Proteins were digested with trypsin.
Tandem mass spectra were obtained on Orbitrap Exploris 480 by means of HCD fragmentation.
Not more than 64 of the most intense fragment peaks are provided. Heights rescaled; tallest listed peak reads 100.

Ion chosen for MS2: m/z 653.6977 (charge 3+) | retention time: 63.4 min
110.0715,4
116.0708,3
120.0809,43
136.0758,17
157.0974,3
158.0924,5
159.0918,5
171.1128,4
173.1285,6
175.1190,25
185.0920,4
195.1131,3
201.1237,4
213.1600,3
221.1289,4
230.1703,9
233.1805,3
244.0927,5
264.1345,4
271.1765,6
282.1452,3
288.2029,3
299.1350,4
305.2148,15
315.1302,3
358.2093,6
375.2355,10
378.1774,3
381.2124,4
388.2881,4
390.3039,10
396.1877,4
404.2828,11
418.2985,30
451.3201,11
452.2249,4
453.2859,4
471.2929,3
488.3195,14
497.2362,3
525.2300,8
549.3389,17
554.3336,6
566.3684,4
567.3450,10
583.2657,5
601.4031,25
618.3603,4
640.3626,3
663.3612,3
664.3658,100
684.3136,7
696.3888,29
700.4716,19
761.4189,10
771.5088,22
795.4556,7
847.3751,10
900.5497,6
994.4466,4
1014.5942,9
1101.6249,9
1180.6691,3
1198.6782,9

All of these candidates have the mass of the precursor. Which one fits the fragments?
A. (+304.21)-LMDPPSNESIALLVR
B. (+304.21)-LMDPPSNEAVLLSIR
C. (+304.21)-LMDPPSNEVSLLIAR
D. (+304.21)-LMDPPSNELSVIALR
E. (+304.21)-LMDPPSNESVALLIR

B: (+304.21)-LMDPPSNEAVLLSIR.

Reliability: secure
Fragment assignments: {"175.1190": "y1", "288.2029": "y2", "375.2355": "y3", "488.3195": "y4", "601.4031": "y5", "700.4716": "y6", "771.5088": "y7", "900.5497": "y8", "1014.5942": "y9", "1101.6249": "y10", "1198.6782": "y11", "418.2985": "b1", "549.3389": "b2", "664.3658": "b3", "761.4189": "b4", "158.0924": "y1-17", "271.1765": "y2-17", "358.2093": "y3-17", "471.2929": "y4-17", "1180.6691": "y11-18", "390.3039": "a1", "157.0974": "int PS-28", "171.1128": "int AV", "173.1285": "int LS-28", "185.0920": "int PS", "195.1131": "int PP", "201.1237": "int LS", "213.1600": "int VL", "244.0927": "int NE", "264.1345": "int PPS-18", "282.1452": "int PPS", "299.1350": "int PSN", "315.1302": "int NEA", "396.1877": "int PPSN", "525.2300": "int PPSNE", "305.2148": "whole tag"}